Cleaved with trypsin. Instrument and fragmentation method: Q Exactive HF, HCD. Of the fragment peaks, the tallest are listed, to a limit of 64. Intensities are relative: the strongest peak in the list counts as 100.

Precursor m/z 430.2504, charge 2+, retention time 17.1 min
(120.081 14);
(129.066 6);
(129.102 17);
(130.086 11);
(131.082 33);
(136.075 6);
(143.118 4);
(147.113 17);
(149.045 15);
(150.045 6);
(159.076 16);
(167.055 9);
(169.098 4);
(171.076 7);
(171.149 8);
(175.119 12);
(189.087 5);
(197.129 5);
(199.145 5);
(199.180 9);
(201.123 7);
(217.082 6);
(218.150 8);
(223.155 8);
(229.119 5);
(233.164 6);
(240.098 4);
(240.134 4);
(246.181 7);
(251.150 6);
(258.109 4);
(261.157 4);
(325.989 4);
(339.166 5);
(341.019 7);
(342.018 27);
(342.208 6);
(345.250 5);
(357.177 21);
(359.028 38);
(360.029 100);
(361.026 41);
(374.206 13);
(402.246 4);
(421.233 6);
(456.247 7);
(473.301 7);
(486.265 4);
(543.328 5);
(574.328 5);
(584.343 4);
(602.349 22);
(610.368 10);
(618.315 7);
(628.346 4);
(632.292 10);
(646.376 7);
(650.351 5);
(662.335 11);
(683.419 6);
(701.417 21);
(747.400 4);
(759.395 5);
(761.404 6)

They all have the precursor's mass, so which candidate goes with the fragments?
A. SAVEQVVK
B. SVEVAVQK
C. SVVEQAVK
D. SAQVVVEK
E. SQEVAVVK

The answer is SAVEQVVK, option A. Counting the matched b and y ions gives 6 for A, 2 for B, 3 for C, 4 for D and 3 for E.

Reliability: confident, 99%
Annotated peaks: 147.113 (y1); 246.181 (y2); 345.250 (y3); 602.349 (y5); 701.417 (y6); 159.076 (b2); 129.102 (y1-H2O); 130.086 (y1-NH3); 584.343 (y5-H2O); 342.208 (y6-H2O(2+)); 240.134 (b3-H2O); 131.082 (a2); 339.166 (int. VEQ-H2O); 357.177 (int. VEQ); 456.247 (int. VEQV)